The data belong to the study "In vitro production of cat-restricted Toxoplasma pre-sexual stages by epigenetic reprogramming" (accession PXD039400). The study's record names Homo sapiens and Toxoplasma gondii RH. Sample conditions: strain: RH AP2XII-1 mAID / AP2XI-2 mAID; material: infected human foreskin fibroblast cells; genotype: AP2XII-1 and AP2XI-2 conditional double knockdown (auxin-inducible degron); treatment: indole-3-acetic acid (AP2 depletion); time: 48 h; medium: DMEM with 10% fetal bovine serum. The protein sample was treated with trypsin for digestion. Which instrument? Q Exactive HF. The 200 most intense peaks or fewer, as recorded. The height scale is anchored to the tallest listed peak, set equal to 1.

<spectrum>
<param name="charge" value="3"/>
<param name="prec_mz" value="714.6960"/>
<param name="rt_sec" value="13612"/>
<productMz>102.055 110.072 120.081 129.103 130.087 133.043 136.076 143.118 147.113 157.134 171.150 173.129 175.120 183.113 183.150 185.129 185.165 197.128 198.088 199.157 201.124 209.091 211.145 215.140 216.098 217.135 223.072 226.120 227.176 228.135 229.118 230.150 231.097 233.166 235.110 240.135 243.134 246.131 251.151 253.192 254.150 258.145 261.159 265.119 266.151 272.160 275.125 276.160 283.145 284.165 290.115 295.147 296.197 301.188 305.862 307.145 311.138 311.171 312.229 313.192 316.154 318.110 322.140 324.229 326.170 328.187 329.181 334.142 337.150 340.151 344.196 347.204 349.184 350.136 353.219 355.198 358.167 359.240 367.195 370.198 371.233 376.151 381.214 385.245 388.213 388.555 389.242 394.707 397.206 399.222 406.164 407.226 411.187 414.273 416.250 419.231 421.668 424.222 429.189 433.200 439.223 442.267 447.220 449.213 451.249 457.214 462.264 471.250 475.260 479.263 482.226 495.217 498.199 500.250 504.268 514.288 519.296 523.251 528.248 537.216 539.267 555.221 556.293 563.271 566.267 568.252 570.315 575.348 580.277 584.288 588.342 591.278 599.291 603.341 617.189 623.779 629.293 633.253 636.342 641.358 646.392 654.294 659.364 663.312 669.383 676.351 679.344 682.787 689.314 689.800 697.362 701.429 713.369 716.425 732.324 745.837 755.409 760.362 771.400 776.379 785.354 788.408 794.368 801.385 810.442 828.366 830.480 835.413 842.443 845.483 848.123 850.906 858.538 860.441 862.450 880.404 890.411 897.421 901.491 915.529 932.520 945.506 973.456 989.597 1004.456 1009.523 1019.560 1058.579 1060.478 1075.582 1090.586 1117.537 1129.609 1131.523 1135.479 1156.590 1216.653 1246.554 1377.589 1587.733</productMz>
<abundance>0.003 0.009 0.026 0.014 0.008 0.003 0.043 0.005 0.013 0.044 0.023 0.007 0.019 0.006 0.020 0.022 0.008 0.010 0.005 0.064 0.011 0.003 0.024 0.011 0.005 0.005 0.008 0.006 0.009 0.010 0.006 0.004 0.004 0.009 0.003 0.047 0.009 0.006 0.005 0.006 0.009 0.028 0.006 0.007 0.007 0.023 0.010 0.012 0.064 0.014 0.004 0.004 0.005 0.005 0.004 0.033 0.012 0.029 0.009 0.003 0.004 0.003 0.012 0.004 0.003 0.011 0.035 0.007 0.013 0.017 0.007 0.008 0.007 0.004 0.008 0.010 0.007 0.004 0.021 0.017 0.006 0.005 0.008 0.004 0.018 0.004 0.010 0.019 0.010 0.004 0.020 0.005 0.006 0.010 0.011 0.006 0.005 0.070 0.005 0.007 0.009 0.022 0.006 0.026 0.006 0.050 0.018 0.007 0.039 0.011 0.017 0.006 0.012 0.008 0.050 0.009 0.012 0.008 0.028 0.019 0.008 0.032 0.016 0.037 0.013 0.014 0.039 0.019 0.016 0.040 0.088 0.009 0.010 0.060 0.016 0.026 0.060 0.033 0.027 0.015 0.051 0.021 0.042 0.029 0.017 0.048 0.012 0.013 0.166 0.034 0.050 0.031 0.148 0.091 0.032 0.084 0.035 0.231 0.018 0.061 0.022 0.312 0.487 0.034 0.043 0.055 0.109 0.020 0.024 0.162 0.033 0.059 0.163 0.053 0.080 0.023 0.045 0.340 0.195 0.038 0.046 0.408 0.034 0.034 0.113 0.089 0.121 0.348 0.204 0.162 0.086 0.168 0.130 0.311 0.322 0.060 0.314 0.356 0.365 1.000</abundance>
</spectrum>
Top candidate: AIGSIIPLMDAYHASYYTR
Conf.: 0.99
Modifications: none; Chemical formula: C98H148N24O28S; Precursor error: +2.1 ppm; Intensity explained: 41%; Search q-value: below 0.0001; Source protein: Putative U2 small nuclear ribonucleoprotein family protein (BN1205_044490, B9QFB9); Residues: 830-848; Organism: Toxoplasma gondii; Order taken from the database: A1-I2, G3-S4, S15-Y16, Y17-T18
Peak assignments:
m/z 110.072: H immonium
m/z 136.076: Y immonium
m/z 157.134: a2
m/z 173.129: SI-CO internal
m/z 175.120: y1
m/z 183.113: SI-H2O internal
m/z 183.150: IP-CO internal
m/z 185.129: b2
m/z 201.124: SI internal
m/z 211.145: IP internal
m/z 227.176: II internal
m/z 235.110: AY internal
m/z 240.135: IGS-H2O internal
m/z 258.145: IGS internal
m/z 265.119: YT internal
m/z 301.188: a4
m/z 311.171: b4-H2O
m/z 318.110: MDA internal
m/z 322.140: ASY internal
m/z 324.229: IIP internal
m/z 329.181: b4
m/z 350.136: DAY internal
m/z 414.273: a5
m/z 439.223: y3
m/z 442.267: b5
m/z 449.213: y7++
m/z 457.214: PLMD internal
m/z 528.248: PLMDA internal
m/z 566.267: y9++
m/z 584.288: y4-H2O
m/z 623.779: y10++
m/z 689.314: y5
m/z 745.837: y12++
m/z 760.362: y6
m/z 785.354: y13-H2O++
m/z 794.368: y13++
m/z 850.906: y14++
m/z 880.404: y7-NH3
m/z 897.421: y7
m/z 1060.478: y8
m/z 1131.523: y9
m/z 1246.554: y10
m/z 1377.589: y11
m/z 1587.733: y13